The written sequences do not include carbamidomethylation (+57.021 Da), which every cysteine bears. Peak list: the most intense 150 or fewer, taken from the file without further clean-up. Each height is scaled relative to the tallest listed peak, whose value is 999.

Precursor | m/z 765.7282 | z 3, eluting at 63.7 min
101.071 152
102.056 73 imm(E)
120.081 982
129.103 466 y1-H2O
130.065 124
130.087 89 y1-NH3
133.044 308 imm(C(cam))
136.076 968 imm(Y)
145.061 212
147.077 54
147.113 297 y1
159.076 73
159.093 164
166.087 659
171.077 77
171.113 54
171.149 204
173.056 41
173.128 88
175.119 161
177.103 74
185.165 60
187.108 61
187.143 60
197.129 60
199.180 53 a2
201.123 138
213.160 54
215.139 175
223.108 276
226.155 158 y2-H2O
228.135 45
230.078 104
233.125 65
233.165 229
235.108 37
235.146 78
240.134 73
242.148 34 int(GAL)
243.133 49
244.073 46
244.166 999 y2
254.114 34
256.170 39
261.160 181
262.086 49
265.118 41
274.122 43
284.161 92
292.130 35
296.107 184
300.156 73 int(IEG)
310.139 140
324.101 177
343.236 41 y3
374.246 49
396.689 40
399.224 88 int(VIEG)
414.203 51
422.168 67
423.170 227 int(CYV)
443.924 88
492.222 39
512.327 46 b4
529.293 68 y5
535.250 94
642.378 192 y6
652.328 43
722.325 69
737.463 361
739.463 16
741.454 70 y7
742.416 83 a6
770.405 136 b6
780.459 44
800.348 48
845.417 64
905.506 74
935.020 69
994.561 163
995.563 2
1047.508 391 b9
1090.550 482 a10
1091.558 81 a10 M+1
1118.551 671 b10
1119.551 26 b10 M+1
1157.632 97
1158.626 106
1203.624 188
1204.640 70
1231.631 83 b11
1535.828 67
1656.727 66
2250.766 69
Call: ILREEEYGGALCYVIEGVPK [99%]
Modified residues: only the fixed ones; Theoretical neutral mass: 2294.1617 Da; Error: +0.5 ppm; Cleavages seen: 11 of 19; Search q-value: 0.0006; From protein: Uncharacterized protein TP-0789 domain-containing protein (HMPREF9195_00402, A0AA87NRQ3); Neutral mass: 2294.163 Da; Stretches of unproven order: I1-E4, Y7-G9, C12-Y13, E16-G17

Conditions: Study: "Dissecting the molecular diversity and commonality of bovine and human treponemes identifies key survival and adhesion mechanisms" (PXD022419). Sample conditions: material: cell pellet. Proteins were subjected to digestion with trypsin. Source instrument: Q Exactive.